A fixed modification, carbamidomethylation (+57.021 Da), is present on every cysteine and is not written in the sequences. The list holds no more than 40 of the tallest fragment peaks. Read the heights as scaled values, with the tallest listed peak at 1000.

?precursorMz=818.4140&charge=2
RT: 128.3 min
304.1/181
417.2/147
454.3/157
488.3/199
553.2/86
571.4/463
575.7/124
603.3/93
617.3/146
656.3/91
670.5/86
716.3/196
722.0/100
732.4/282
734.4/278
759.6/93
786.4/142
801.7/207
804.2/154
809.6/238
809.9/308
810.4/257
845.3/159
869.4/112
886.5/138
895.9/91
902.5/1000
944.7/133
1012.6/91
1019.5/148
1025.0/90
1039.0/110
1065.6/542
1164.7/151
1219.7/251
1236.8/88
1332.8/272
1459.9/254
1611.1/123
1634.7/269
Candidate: TDALAVYGLDEAIER (prob. 99%)
Modifications: none
Formula: C71H114N18O26
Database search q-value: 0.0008
Protein: 2-methylisocitrate lyase (dnm_064600, A0A975BSH6)
Residues: 155-169
Measured neutral mass: 1634.813 Da
Stretches of unproven order: T1-A5, E14-R15
Peak annotations: 304.1 is y2+, 417.2 is y3+, 454.3 is b5-H2O+, 488.3 is y4+, 553.2 is b6-H2O+, 571.4 is b6+, 617.3 is y5+, 716.3 is b7-H2O+, 732.4 is y6+, 734.4 is b7+, 809.9 is precursor-H2O++, 845.3 is y7+, 886.5 is b9-H2O+, 902.5 is y8+, 1019.5 is b10+, 1065.6 is y9+, 1164.7 is y10+, 1219.7 is b12+, 1332.8 is b13+

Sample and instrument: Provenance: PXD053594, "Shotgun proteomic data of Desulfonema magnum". The sample is from Desulfonema magnum str. Montpellier. Recorded for this sample: material: cells; medium: butyrate; extract: whole-cell lysate, in-solution tryptic digest (shotgun). The sample was digested using trypsin. The mass spectrometer was Bruker Daltonics amaZon series. The fragment scans are low resolution (about ±0.5 m/z).